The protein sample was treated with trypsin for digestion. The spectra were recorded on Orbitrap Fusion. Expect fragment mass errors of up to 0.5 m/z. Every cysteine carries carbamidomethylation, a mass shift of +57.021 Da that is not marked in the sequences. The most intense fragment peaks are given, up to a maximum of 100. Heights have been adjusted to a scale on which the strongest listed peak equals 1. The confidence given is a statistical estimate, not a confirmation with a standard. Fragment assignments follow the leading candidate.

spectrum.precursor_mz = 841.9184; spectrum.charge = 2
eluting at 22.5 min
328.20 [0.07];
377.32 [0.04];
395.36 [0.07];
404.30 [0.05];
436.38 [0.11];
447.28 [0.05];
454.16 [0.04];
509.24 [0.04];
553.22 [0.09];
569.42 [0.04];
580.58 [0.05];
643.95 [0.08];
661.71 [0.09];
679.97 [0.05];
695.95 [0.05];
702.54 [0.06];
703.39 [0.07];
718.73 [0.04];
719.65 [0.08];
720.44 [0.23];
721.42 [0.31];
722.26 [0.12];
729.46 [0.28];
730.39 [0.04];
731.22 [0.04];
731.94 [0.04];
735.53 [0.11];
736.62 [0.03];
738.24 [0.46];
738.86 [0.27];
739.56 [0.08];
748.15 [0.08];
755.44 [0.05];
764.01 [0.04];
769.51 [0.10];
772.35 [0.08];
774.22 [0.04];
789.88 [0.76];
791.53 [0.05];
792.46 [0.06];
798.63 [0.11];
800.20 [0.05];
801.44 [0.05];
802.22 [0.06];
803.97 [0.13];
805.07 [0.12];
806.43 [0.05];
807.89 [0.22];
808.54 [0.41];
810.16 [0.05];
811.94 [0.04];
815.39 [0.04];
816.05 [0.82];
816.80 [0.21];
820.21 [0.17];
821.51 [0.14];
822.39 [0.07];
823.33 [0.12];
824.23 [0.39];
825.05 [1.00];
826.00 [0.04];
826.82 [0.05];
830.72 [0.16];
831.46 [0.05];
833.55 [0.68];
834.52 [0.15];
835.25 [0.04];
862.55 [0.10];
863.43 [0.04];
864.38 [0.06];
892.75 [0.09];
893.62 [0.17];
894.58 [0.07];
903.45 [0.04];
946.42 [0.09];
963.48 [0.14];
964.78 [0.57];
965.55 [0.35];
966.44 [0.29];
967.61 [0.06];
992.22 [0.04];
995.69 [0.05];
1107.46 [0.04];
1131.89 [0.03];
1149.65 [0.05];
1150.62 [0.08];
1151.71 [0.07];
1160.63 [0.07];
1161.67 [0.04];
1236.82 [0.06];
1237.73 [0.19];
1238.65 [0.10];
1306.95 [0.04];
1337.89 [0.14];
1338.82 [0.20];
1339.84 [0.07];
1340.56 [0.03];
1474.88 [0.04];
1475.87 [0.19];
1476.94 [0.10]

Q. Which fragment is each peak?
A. {"b_3-H2O": 328.20, "y_3": 377.32, "b_4": 447.28, "b_6 or y_6": 720.44, "y_13^2+": 738.24, "b_7": 791.53, "y_7": 821.51, "y_7 M+1": 822.39, "b_8": 862.55, "b_8 M+1": 863.43, "y_8": 892.75, "b_9 or y_9": 963.48, "y_10": 1149.65, "y_11": 1236.82, "y_12": 1337.89, "y_13": 1474.88}

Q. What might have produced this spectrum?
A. AHHTSWAATPVFTEK
Reliability: near certain, 99%

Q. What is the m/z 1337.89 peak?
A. The ion y_12 accounts for m/z 1337.89: the last 12 residues (TSWAATPVFTEK), charge 1+.

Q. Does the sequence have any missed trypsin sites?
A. Missed sites: 0.